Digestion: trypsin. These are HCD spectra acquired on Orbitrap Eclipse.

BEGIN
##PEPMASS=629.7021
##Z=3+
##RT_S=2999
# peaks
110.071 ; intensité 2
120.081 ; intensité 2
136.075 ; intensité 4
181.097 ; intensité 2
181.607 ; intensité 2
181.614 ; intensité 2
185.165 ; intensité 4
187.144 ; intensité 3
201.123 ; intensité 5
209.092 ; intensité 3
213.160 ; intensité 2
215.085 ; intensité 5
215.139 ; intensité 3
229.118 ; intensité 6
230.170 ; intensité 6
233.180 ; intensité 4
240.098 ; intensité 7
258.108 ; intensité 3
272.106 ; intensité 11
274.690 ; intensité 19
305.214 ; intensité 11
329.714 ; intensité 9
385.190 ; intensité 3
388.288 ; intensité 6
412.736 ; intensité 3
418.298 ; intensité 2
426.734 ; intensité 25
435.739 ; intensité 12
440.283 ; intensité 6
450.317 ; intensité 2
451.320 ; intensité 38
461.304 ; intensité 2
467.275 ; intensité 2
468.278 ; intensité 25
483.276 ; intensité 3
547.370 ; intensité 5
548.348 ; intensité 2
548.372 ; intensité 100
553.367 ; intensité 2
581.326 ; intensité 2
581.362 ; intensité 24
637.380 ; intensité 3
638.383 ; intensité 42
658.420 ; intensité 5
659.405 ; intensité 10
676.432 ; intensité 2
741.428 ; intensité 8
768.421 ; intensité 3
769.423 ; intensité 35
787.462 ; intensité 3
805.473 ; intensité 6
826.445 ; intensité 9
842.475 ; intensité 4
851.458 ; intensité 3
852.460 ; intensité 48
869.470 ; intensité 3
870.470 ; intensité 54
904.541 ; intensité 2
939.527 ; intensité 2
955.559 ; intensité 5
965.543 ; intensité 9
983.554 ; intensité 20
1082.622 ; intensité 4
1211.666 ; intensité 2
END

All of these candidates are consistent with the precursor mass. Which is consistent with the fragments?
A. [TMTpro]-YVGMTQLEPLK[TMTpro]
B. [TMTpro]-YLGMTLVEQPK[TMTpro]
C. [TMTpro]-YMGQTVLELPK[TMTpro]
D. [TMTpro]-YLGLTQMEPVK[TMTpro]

The answer is [TMTpro]-YLGMTLVEQPK[TMTpro], option B. Matching the b and y ions to the spectrum gives 2 for A, 14 for B, 4 for C and 4 for D.

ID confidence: 0.99
Marked peaks: imm Y = 136.075, int(LV-CO) = 185.165, int(TL-CO) = 187.144, int(VE-CO) = 201.123, int(LV) = 213.160, int(TL) = 215.139, int(VE) = 229.118, int(EQ-H2O) = 240.098, int(EQ) = 258.108, y2 2+ = 274.690, intact tag = 305.214, a1 = 440.283, y1 = 451.320, b1 = 468.278, y2 = 548.372, a2 = 553.367, b2 = 581.362, b3 = 638.383, y3-H2O = 658.420, y3-NH3 = 659.405, y3 = 676.432, a4 = 741.428, b4 = 769.423, y4-H2O = 787.462, y4 = 805.473, a5 = 842.475, b5-H2O = 852.460, b5 = 870.470, y5 = 904.541, a6 = 955.559, b6-H2O = 965.543, b6 = 983.554, b7 = 1082.622, b8 = 1211.666